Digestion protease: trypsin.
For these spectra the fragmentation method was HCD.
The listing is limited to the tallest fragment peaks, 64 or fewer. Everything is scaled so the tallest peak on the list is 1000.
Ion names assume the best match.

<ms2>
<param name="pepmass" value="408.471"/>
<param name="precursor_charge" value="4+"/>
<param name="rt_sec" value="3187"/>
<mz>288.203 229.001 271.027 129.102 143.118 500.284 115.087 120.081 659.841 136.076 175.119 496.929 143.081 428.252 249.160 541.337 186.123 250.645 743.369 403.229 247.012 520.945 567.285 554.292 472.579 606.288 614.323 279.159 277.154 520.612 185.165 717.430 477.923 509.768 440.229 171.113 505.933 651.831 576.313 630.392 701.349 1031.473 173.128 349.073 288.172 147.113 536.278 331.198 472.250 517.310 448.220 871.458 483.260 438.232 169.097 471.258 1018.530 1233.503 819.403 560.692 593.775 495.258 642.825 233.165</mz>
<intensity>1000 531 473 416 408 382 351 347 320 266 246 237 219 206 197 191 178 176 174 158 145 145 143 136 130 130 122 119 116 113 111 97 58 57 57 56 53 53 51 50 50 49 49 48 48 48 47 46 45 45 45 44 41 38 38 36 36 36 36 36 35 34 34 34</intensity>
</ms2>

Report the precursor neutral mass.
1629.855 Da [(m/z − 1.00728) × 4].

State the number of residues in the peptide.
It contains 15 residues.

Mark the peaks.
175.119 y(1) | 288.203 y(2) | 403.229 y(3) | 500.284 y(4) | 250.645 y(4)^2 | 614.323 y(5) | 743.369 y(6) | 871.458 y(7) | 1018.530 y(8) | 509.768 y(8)^2 | 567.285 y(9)^2 | 659.841 y(11)^2 | 440.229 y(11)^3 | 477.923 y(12)^3 | 496.929 y(13)^3 | 520.612 y(14)^3 | 143.081 b(2) | 483.260 y(4)-NH3 | 115.087 a(2) | 143.118 GI-CO internal | 171.113 GI internal | 186.123 GK internal | 448.220 GKDF internal | 120.081 imm F | 520.945 y(14)^3+i

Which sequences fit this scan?
AAGIGKDFKENPN(+0.98)LR, probability 99%

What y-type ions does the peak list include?
y1, y2, y3, y4, y5, y6, y7, y8, y9, y11, y12, y13 and y14.